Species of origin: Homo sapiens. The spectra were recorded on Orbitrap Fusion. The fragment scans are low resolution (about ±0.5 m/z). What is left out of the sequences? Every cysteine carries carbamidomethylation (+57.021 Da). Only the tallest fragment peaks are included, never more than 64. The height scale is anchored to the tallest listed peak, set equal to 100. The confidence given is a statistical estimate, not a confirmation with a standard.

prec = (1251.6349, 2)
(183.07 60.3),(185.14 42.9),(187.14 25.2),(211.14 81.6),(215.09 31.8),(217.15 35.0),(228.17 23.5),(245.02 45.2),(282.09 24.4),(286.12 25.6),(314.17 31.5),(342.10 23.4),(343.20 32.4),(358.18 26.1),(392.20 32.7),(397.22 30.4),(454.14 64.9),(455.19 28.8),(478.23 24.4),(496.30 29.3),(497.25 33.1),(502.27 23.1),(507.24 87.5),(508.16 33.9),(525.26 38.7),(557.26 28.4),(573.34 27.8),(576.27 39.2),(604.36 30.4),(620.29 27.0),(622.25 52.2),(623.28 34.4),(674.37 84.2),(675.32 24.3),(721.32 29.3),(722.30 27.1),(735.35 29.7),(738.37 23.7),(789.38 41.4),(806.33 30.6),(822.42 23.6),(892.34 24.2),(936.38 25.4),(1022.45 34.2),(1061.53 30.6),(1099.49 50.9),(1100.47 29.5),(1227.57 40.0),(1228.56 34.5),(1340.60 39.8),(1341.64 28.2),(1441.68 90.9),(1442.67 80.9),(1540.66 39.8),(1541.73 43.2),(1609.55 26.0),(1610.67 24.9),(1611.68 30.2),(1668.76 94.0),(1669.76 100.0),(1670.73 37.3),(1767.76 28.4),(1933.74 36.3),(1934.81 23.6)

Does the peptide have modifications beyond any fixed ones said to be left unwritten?
Yes, report a heavy SILAC label on R21.

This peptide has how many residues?
21 amino acid residues.

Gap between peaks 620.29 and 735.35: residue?
The peaks are 115.06 apart, matching aspartate (D) with residue mass 115.03.

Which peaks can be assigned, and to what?
y1 +R(+10) (185.14); y4 +LFQ (573.34); y5 +T (674.37); y6 +D (789.38); y7 +F (936.38); y8 +Y (1099.49); y9 +Q (1227.57); y10 +L (1340.60); y11 +T (1441.68); y11^2+ (721.32); y12 +V (1540.66); y13 +A (1611.68); y14 +G (1668.76); y15 +V (1767.76); b2 +IP (211.14); b3 +F (358.18); b5 +FD (620.29); b6 +D (735.35); b10 (1061.53); a2 (183.07); y13^2+ or a7 (806.33); y5 isotope (675.32); y8 isotope (1100.47); y9 isotope (1228.56); y10 isotope (1341.64); y11 isotope (1442.67); y12 isotope (1541.73); y14 isotope (1669.76)

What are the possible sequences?
  IPFFDDVGAVTLQYFDTLFQR(+10) 99%

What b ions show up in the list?
b2, b3, b5, b6 and b10.